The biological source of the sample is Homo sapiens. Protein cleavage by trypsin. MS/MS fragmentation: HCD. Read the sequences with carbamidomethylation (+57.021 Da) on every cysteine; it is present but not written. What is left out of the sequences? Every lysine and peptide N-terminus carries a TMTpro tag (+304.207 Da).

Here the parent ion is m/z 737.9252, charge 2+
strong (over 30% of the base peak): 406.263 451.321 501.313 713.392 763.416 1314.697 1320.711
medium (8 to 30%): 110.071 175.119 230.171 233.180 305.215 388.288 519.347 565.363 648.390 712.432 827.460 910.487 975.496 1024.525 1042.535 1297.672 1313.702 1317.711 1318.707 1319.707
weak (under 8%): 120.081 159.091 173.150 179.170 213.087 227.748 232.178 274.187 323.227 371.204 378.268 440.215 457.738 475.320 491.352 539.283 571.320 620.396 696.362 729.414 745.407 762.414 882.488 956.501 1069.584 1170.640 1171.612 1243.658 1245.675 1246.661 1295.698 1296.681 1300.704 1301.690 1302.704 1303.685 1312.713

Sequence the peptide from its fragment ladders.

The neutral mass calculated from the precursor m/z 737.9252 and charge 2+ is 1473.836 Da.

y-ion ladder, read starting at the C-terminus, from H2O plus a proton (19.018):
y1 451.321: +432.303 = K(+304.21)
y2 565.363: +114.042 = N
y3 712.432: +147.069 = F
y4 827.460: +115.028 = D
y5 956.501: +129.041 = E
y6 1069.584: +113.083 = L/I
Interval from the last y ion to the full peptide (MH+): 405.26 = T with the terminal +304.21

From a start of one proton (1.007), the b ions read from the N-terminal end:
b1 406.263: +405.256 = T with the terminal +304.21
b2 519.347: +113.084 = L/I
b3 648.390: +129.043 = E
b4 763.416: +115.026 = D
b5 910.487: +147.071 = F
b6 1024.525: +114.038 = N
Gap between the last b ion and the whole peptide (MH+, less water): 432.31 = K(+304.21)

Match: TIEDFNK, calculated mass 1473.832 Da. The ladders do not distinguish L from I.

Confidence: confident
Ions assigned:
m/z 120.081: immonium F
m/z 305.215: whole tag
m/z 378.268: a1
m/z 406.263: b1
m/z 451.321: y1
m/z 491.352: a2
m/z 519.347: b2
m/z 565.363: y2
m/z 620.396: a3
m/z 648.390: b3
m/z 712.432: y3
m/z 729.414: precursor-NH3++
m/z 745.407: b4-H2O
m/z 763.416: b4
m/z 827.460: y4
m/z 882.488: a5
m/z 910.487: b5
m/z 956.501: y5
m/z 1024.525: b6
m/z 1069.584: y6